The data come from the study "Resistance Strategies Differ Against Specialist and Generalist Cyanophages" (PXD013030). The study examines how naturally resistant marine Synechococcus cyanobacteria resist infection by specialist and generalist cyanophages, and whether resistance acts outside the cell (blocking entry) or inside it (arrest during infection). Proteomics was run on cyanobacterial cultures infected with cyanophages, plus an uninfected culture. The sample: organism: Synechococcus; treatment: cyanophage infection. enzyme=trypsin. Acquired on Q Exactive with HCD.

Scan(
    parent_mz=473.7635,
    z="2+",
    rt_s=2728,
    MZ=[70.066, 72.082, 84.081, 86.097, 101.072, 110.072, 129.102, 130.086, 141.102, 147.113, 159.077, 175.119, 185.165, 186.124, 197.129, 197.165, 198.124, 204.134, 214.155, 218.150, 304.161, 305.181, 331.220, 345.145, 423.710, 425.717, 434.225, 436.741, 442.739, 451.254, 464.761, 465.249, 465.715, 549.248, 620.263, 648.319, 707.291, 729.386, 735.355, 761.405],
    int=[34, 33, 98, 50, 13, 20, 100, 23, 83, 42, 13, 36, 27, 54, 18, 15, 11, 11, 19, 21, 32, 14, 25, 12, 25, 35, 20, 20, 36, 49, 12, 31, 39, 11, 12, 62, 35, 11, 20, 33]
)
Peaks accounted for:
- y1, 147.113
- y2, 218.150
- y3, 305.181
- y4, 434.225
- y5, 549.248
- y6, 648.319
- y7, 761.405
- b1, 186.124
- y1-H2O, 129.102
- y1-NH3, 130.086
- p-H2O²⁺, 464.761
- p-NH3²⁺, 465.249
- imm V, 72.082
- imm K-NH3, 84.081
- imm L/I, 86.097
Shortlist:
- [Carbamidomethyl]-KIVDESAK (prob. 0.55)
- K[Carbamidomethyl]IVDESAK (prob. 0.35)
Same sequence; the site is what is uncertain.